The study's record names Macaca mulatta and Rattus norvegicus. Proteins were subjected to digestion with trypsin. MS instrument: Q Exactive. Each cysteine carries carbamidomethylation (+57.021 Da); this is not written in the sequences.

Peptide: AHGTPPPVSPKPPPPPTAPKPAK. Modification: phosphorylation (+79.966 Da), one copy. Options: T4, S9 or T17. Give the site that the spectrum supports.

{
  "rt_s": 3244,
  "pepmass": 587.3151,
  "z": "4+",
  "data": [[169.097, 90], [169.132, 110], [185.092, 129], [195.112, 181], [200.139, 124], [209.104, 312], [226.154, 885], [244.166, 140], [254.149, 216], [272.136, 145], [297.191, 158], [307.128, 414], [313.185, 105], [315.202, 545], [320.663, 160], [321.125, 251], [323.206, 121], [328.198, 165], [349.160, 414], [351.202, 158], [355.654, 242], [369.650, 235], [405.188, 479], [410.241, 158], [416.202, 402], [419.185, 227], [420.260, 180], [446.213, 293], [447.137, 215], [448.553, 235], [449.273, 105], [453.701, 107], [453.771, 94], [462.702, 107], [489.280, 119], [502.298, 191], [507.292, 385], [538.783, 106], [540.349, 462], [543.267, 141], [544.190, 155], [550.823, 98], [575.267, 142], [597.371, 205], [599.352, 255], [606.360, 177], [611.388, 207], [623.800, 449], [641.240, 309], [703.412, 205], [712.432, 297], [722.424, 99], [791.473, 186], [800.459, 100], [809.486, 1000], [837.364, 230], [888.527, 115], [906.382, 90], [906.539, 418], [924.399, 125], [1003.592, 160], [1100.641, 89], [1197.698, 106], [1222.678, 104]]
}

The answer is T4, corresponding to AHGT[+79.9663]PPPVSPKPPPPPTAPKPAK. Judged by b6++ at 321.125, b7++ at 369.650 and b6 at 641.240, the fit is to T4 and not to S9. On the basis of b12++ at 623.800, y8 at 809.486 and y9 at 906.539, the site that fits is T4, not T17.

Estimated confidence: very high, 99%
Explained peaks: 315.202 = y3, 540.349 = y5, 611.388 = y6, 712.432 = y7, 809.486 = y8, 906.539 = y9, 453.771 = y9++, 1003.592 = y10, 502.298 = y10++, 1100.641 = y11, 550.823 = y11++, 1197.698 = y12, 599.352 = y12++, 209.104 = b2, 447.137 = b4, 544.190 = b5, 641.240 = b6, 321.125 = b6++, 369.650 = b7++, 837.364 = b8, 419.185 = b8++, 924.399 = b9, 462.702 = b9++, 623.800 = b12++, 416.202 = b12+++, 448.553 = b13+++, 200.139 = y2-H2O, 297.191 = y3-H2O, 791.473 = y8-H2O, 888.527 = y9-H2O, 703.412 = y14-NH3++, 349.160 = b4-H3PO4, 446.213 = b5-H3PO4, 543.267 = b6-H3PO4, 272.136 = b6-H3PO4++, 320.663 = b7-H3PO4++, 906.382 = b9-H2O, 453.701 = b9-H2O++, 169.097 = int. AP, 185.092 = int. SP, 195.112 = int. PP, 226.154 = int. PK, 313.185 = int. SPK, 323.206 = int. PKP, 410.241 = int. SPKP, 420.260 = int. PKPP, 606.360 = int. PPVSPK